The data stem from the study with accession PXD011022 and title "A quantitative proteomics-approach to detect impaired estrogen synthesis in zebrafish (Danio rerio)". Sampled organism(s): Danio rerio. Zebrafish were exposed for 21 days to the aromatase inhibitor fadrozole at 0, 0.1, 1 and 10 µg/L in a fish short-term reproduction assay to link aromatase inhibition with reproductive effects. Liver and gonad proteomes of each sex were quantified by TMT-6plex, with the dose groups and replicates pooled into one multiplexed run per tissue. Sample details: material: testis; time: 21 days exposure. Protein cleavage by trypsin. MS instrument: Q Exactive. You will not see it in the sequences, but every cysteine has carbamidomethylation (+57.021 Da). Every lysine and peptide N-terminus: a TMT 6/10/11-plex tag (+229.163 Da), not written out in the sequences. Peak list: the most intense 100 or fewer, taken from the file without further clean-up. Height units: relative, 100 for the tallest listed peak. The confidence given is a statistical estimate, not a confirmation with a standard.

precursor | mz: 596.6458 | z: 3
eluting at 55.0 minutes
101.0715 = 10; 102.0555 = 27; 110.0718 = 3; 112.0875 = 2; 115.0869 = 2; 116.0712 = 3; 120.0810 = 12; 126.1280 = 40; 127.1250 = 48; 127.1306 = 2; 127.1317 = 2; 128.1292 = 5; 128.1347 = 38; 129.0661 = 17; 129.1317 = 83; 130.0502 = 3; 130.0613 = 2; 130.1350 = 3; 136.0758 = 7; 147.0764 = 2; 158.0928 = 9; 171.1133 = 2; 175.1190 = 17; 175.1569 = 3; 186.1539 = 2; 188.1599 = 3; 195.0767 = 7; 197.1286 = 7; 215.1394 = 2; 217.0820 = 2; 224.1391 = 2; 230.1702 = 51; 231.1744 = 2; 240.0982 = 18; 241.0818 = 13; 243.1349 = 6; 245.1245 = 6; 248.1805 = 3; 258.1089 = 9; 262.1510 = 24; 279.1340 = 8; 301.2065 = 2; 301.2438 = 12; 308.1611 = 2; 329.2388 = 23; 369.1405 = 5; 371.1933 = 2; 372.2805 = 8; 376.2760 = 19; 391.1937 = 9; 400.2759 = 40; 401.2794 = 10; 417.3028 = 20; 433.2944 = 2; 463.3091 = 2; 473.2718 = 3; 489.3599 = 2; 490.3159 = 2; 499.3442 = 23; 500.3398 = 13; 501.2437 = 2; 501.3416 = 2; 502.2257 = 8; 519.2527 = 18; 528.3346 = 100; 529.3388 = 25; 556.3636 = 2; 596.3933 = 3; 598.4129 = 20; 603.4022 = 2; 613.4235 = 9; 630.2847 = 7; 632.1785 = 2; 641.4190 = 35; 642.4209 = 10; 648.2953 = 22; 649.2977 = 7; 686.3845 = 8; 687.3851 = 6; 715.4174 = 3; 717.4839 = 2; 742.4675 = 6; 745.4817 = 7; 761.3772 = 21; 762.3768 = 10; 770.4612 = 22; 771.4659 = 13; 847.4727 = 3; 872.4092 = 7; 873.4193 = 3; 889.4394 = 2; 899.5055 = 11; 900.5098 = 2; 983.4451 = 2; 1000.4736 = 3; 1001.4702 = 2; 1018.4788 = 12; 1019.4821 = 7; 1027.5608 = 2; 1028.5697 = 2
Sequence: VAQLEEQLEQESR - confident
Modified residues: only the fixed ones | Calculated monoisotopic mass: 1786.9264 Da | Error: -6.0 ppm | Share of listed intensity explained: 79% | Bond coverage: 12 of 12 | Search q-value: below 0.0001 | Protein's organism: Danio rerio | Precursor neutral mass: 1786.916 Da | Order taken from the database: none
Peaks accounted for: 175.1190 (y1), 262.1510 (y2), 391.1937 (y3), 519.2527 (y4), 648.2953 (y5), 761.3772 (y6), 889.4394 (y7), 1018.4788 (y8), 329.2388 (b1), 400.2759 (b2), 528.3346 (b3), 641.4190 (b4), 770.4612 (b5), 899.5055 (b6), 1027.5608 (b7), 158.0928 (y1-NH3), 245.1245 (y2-NH3), 501.2437 (y4-H2O), 502.2257 (y4-NH3), 630.2847 (y5-H2O), 872.4092 (y7-NH3), 1000.4736 (y8-H2O), 301.2438 (a1), 372.2805 (a2), 500.3398 (a3), 613.4235 (a4), 742.4675 (a5), 215.1394 (int LE-CO), 217.0820 (int ES), 240.0982 (int EQ-H2O), 243.1349 (int LE), 258.1089 (int EQ), 371.1933 (int QLE), 101.0715 (imm Q), 102.0555 (imm E), 112.0875 (imm R-NH3), 230.1702 (whole tag), 126.1280 (tag reporter), 127.1250 (tag reporter), 127.1306 (tag reporter), 127.1317 (tag reporter), 128.1292 (tag reporter), 128.1347 (tag reporter), 129.1317 (tag reporter), 130.1350 (tag reporter), 231.1744 (whole tag M+1), 401.2794 (b2 M+1), 501.3416 (a3 M+1), 529.3388 (b3 M+1), 642.4209 (b4 M+1), 649.2977 (y5 M+1), 762.3768 (y6 M+1), 771.4659 (b5 M+1), 873.4193 (y7-NH3 M+1), 900.5098 (b6 M+1), 1001.4702 (y8-H2O M+1), 1019.4821 (y8 M+1), 1028.5697 (b7 M+1)
Further peaks fit a co-eluting peptide: AVVVFPTDENLK (3+), giving 376.2760 (y1), 489.3599 (y2), 499.3442 (b3), 598.4129 (b4), 603.4022 (y3), 745.4817 (b5), 847.4727 (y5)